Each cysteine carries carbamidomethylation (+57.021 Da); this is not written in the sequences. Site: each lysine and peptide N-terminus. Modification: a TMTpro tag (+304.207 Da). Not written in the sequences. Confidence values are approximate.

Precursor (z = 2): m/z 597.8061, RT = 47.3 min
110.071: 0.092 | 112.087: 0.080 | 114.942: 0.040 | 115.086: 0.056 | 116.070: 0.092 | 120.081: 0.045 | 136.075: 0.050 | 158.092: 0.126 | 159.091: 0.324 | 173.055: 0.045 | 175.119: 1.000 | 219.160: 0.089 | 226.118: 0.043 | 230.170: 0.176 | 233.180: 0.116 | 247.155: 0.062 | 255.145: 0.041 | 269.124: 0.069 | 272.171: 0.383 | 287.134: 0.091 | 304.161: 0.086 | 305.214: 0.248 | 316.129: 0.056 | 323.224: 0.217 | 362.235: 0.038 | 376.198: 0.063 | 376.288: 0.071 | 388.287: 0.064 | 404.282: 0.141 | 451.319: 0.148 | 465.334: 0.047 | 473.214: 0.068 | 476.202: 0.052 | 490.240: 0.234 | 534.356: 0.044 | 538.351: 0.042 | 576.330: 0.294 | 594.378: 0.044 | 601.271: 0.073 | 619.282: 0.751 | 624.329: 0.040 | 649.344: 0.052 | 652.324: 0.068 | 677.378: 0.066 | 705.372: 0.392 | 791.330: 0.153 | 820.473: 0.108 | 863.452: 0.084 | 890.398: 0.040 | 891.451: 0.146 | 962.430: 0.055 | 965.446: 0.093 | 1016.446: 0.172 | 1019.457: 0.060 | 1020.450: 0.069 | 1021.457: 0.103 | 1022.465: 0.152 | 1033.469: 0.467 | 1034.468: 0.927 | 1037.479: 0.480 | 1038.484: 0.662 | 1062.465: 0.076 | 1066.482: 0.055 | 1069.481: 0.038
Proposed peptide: VGDEWER
Probability: 0.70
Measured neutral mass: 1193.598 Da
Fragment annotation: 112.087 is imm(R-NH3), 158.092 is y1-NH3+, 159.091 is imm(W), 175.119 is y1+, 287.134 is y2-NH3+, 304.161 is y2+, 305.214 is cleaved tag, 376.288 is a1+, 404.282 is b1+, 473.214 is y3-NH3+, 490.240 is y3+, 576.330 is b3+, 601.271 is y4-H2O+, 619.282 is y4+, 677.378 is a4+, 705.372 is b4+, 791.330 is y6+, 863.452 is a5+, 891.451 is b5+

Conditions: The sample analysed here came from Homo sapiens. Proteins were proteolysed with trypsin. For these measurements the instrument was Orbitrap Exploris 480 and fragmentation was done by HCD.